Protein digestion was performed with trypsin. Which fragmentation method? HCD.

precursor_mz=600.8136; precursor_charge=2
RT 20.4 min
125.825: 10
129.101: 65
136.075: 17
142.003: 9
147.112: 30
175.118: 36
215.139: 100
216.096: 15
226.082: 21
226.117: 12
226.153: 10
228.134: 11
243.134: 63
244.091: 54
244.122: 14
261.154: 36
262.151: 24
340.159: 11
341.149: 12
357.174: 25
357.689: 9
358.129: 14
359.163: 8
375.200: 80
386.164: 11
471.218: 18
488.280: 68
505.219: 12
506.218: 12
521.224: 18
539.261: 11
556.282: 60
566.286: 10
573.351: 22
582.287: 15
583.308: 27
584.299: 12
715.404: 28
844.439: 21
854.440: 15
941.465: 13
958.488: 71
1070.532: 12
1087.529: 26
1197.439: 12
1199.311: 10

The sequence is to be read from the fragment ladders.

The precursor at m/z 600.8136 with charge 2+ has a neutral mass of 1199.613 Da.

The y ladder begins at 19.018 (water plus a proton) and is read from the C-terminus:
y1 147.112: +128.094 = K
y2 261.154: +114.042 = N
y3 375.200: +114.046 = N
y4 488.280: +113.080 = L/I
y6 715.404: +227.124 = maybe A + R, or L/I + N, or Q + V; order not shown
y7 844.439: +129.035 = E
y8 958.488: +114.049 = N
y9 1087.529: +129.041 = E
Between the last y ion and the whole peptide (MH+): 113.09 = L/I

Starting from a proton (1.007), the b series reads from the N-terminus:
b2 243.134: +242.127 = maybe E + L/I, or K + N; order not shown
b3 357.174: +114.040 = N

Together the steps give LENE<gap 227.124>LNNK, with each open stretch written as its mass. Each L may be isoleucine.

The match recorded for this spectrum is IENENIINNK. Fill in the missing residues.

227.124 Da is NI, whose residues add up to 227.127.
Total: 1199.615 Da calculated, 1199.613 Da from the precursor.

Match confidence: firm
Matched peaks:
y1-H2O 129.101
y1 147.112
a2 215.139
internal EN-CO 216.096
internal EN-H2O 226.082
internal NI 228.134
b2 243.134
internal EN 244.091
y2 261.154
b3 357.174
y3 375.200
internal NENI 471.218
y4 488.280
y6 715.404
y7 844.439
y8-NH3 941.465
y8 958.488
y9 1087.529